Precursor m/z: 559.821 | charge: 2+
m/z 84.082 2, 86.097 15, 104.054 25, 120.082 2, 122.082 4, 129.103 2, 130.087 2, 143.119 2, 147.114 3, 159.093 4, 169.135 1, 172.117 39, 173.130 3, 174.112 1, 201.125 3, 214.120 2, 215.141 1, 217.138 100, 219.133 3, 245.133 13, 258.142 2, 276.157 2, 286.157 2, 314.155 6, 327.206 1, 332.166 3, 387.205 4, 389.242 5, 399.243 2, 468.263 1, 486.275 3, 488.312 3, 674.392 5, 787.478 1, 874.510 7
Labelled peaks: 84.082 is immonium K-NH3 | 86.097 is immonium L/I | 104.054 is immonium M | 129.103 is y1-H2O | 130.087 is y1-NH3 | 147.114 is y1 | 159.093 is immonium W | 173.130 is int. IS-CO | 201.125 is int. IS | 217.138 is a2 | 245.133 is b2 | 276.157 is y2 | 286.157 is int. WV | 314.155 is b3-H2O | 332.166 is b3 | 387.205 is int. SIW | 389.242 is y3 | 399.243 is int. IWV | 486.275 is int. SIWV | 488.312 is y4 | 674.392 is y5 | 787.478 is y6 | 874.510 is y7
Peptide candidates: {"MISIWVLEK": "99%"}
PTMs: none
Explained intensity: 78%
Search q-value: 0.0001
Observed mass: 1117.627 Da

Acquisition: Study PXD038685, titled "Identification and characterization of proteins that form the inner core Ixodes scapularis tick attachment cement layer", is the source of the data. Species in the dataset: Ixodes scapularis and Oryctolagus cuniculus. The sample was digested using trypsin. The mass spectrometer used for acquisition was Q Exactive HF.